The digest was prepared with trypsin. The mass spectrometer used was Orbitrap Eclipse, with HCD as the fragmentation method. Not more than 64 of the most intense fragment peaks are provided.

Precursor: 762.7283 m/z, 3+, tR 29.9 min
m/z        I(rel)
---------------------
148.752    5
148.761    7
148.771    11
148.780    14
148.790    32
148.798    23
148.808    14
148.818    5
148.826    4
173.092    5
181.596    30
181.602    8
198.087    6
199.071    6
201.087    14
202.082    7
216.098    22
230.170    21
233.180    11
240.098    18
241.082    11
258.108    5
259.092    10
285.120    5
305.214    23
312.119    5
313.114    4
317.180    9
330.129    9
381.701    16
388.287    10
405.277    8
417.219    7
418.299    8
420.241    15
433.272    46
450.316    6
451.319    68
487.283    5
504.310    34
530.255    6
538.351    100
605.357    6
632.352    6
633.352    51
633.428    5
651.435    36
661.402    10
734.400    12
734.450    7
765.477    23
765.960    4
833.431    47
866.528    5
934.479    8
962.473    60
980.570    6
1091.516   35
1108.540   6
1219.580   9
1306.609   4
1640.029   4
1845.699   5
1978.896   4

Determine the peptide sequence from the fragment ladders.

Taking the precursor at m/z 762.7283 with its charge of 3+, we get a neutral mass of 2285.163 Da.

For the y series, read from the C-terminus and start from water plus a proton (19.018):
y1 451.319: +432.301 = K(+304.21)
y2 538.351: +87.032 = S
y3 651.435: +113.084 = L/I
y4 765.477: +114.042 = N
y5 866.528: +101.051 = T
y6 980.570: +114.042 = N
Delta mass, final y ion to intact peptide (MH+): 1305.60 = a gap, not read here

b series, reading in from the N-terminus, initial value a proton (1.007):
b1 433.272: +432.265 = Q with the terminal +304.21
b2 504.310: +71.038 = A
b3 633.352: +129.042 = E
b5 833.431: +200.079 = a gap that fits A + E (order open)
b6 962.473: +129.042 = E
b7 1091.516: +129.043 = E
b8 1219.580: +128.064 = Q
b9 1306.609: +87.029 = S

From these steps alone: (+304.21)-QAE(200.079 Da)EEQSNTNLSK(+304.21). L stands for leucine or isoleucine, which have the same mass.

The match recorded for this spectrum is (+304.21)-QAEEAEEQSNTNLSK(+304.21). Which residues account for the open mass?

EA weighs 200.080, for the gap of 200.079.
Its calculated mass is 2285.163 Da, and the precursor gives 2285.163.

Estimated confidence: almost certain
Peak annotations: y1 +K(+304.21) at 451.319, y2 +S at 538.351, y3 +L at 651.435, y4 +N at 765.477, y5 +T at 866.528, y6 +N at 980.570, b1 +(+304.21)-Q at 433.272, b2 +A at 504.310, b3 +E at 633.352, b5 +EA at 833.431, b6 +E at 962.473, b7 +E at 1091.516, b8 +Q at 1219.580, b9 +S at 1306.609, y3-H2O at 633.428, b2-NH3 at 487.283, a1 at 405.277, a3 at 605.357, a6 at 934.479, internal-AE-CO at 173.092, internal-QS-H2O at 198.087, internal-AE at 201.087, internal-SN at 202.082, internal-QS at 216.098, internal-EQ-H2O at 240.098, internal-EE-H2O at 241.082, internal-EQ at 258.108, internal-EE at 259.092, internal-AEE-H2O at 312.119, internal-AEE at 330.129, tag ion at 305.214